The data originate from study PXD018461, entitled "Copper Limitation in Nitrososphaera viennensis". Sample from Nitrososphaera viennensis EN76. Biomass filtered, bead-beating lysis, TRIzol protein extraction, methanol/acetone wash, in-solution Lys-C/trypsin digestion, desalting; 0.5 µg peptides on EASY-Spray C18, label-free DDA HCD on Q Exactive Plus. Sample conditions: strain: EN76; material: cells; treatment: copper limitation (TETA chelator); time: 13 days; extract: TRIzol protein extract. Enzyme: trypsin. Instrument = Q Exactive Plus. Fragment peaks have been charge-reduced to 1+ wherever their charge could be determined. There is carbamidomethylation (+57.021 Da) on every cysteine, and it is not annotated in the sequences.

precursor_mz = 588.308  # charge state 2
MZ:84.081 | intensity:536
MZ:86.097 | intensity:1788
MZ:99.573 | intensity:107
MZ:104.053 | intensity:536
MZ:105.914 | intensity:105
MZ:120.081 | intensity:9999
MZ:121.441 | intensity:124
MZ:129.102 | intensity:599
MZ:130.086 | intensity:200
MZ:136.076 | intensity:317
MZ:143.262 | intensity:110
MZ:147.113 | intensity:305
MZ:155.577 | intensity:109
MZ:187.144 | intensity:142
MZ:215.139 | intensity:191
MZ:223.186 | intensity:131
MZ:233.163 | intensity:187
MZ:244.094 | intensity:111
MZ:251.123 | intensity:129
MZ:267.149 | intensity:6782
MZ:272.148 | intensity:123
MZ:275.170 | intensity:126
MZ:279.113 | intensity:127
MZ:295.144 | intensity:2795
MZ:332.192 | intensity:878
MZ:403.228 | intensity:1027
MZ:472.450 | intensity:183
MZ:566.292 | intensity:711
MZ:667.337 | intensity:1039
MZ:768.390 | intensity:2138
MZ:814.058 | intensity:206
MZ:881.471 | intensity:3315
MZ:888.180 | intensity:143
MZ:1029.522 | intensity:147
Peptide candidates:
1. FFLTTYAGGAK	secure, 99%
Modifications: none; Elemental formula: C57H82N12O15; Calculated monoisotopic mass: 1174.6023 Da; Bond coverage: 8 of 10; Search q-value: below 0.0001; Protein's organism: Nitrososphaera viennensis; Residues whose order the peaks leave open: G9-A10
Peak annotations: 120.081: immonium F, 267.149: a2, 881.471: y9, 295.144: b2, 768.390: y8, 86.097: immonium L/I, 667.337: y7, 403.228: y5, 332.192: y4, 566.292: y6, 129.102: y1-H2O, 84.081: immonium K-NH3, 136.076: immonium Y, 147.113: y1, 130.086: y1-NH3, 215.139: int(LT), 187.144: int(LT-CO), 275.170: y3